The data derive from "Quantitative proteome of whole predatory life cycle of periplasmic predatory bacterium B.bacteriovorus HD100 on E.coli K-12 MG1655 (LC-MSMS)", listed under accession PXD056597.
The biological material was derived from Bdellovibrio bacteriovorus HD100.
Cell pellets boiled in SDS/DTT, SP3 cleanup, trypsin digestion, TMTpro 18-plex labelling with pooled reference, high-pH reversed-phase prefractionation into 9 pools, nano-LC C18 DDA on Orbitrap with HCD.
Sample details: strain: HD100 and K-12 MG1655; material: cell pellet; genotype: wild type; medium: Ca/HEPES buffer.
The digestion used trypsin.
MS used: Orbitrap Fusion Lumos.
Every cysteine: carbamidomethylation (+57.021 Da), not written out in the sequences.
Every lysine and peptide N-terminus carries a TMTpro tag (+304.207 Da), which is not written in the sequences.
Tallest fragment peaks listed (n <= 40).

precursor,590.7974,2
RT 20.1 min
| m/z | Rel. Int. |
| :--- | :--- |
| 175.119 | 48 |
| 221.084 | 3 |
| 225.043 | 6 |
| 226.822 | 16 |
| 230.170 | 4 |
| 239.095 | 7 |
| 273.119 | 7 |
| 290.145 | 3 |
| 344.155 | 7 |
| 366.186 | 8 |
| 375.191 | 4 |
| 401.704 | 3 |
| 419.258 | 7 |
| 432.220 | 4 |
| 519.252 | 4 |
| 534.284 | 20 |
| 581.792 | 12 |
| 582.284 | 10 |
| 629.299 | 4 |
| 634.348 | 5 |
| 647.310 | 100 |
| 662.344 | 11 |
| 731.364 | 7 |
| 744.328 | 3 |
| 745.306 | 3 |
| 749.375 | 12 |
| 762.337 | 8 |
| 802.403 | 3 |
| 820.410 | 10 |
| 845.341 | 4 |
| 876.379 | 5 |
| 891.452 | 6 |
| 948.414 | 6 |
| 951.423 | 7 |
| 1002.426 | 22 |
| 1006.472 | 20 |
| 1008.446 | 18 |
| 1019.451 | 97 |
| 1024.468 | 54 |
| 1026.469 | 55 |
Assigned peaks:
m/z 175.119: y1
m/z 290.145: y2
m/z 432.220: y4
m/z 519.252: y5
m/z 647.310: y7
m/z 762.337: y8
m/z 419.258: b1
m/z 534.284: b2
m/z 662.344: b4
m/z 749.375: b5
m/z 820.410: b6
m/z 891.452: b7
m/z 1006.472: b8
m/z 273.119: y2-NH3
m/z 344.155: y3-NH3
m/z 629.299: y7-H2O
m/z 744.328: y8-H2O
m/z 745.306: y8-NH3
m/z 731.364: b5-H2O
m/z 802.403: b6-H2O
m/z 634.348: a4
m/z 581.792: prec-H2O++
m/z 582.284: prec-NH3++
Proposed sequence: NDGASAADR [99%]
Modifications: only the fixed ones
Calculated mass: 1179.5805 Da
Error: -0.2 ppm
Bonds covered: 7 of 8
From protein: carbonic anhydrase (Bd1735, Q6MMA1)
Organism: Bdellovibrio bacteriovorus
Order taken from the database: G3-A4